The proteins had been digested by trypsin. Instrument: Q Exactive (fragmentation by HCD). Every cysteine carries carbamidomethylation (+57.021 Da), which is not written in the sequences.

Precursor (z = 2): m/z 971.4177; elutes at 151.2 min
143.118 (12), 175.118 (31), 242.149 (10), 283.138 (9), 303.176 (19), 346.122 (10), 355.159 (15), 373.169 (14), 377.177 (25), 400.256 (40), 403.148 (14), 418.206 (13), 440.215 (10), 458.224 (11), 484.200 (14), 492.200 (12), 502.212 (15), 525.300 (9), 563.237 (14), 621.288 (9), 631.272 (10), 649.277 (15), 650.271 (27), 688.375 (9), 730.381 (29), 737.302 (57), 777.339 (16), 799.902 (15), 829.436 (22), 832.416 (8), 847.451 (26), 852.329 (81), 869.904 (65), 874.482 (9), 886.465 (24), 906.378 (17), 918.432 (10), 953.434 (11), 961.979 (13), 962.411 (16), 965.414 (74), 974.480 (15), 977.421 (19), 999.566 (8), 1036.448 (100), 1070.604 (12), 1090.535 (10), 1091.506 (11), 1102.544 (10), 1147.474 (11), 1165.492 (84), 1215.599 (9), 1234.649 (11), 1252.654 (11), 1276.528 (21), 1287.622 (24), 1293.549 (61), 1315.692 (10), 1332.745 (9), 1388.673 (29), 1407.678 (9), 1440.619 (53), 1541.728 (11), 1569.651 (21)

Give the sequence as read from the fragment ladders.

With m/z 971.4177 and charge 2+, the precursor has a neutral mass of 1940.821 Da.

y series | from C-terminus | start H2O + H+ (19.018):
y1 175.118: +156.100 = R
y3 377.177: +202.059 = a gap consistent with A + M, or D + S
y4 492.200: +115.023 = D
y5 563.237: +71.037 = A
y6 650.271: +87.034 = S
y7 737.302: +87.031 = S
y8 852.329: +115.027 = D
y9 965.414: +113.085 = L/I
y10 1036.448: +71.034 = A
y11 1165.492: +129.044 = E
y12 1293.549: +128.057 = Q
y13 1440.619: +147.070 = F
y14 1569.651: +129.032 = E
What is left from the last y ion to MH+: 372.18 = a mass that would fit W + W

b ladder, starting at 1.007 for a proton, read from the N-terminus:
b? 373.169: +372.162 = a mass that would fit W + W
b? 502.212: +129.043 = E
b? 649.277: +147.065 = F
b? 777.339: +128.062 = Q
b? 906.378: +129.039 = E
b? 977.421: +71.043 = A

Combined: <gap 372.162>EFQEALDSSAD<gap 202.059>R. These steps give only the mass of each gap. Leu and Ile weigh the same, so both are written L.

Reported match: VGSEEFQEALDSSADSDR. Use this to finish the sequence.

- VGSE: calculated 372.164, observed 372.162
- SD: calculated 202.059, observed 202.059
Calculated mass 1940.824 Da; observed 1940.821 Da.

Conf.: confident
Peak identities: 175.118 -> y1, 346.122 -> int(SEE), 355.159 -> b4-H2O, 373.169 -> b4, 377.177 -> y3, 484.200 -> b5-H2O, 492.200 -> y4, 502.212 -> b5, 563.237 -> y5, 621.288 -> a6, 631.272 -> b6-H2O, 649.277 -> b6, 650.271 -> y6, 737.302 -> y7, 777.339 -> b7, 852.329 -> y8, 906.378 -> b8, 962.411 -> p-H2O++, 965.414 -> y9, 977.421 -> b9, 1036.448 -> y10, 1147.474 -> y11-H2O, 1165.492 -> y11, 1276.528 -> y12-NH3, 1293.549 -> y12, 1440.619 -> y13, 1569.651 -> y14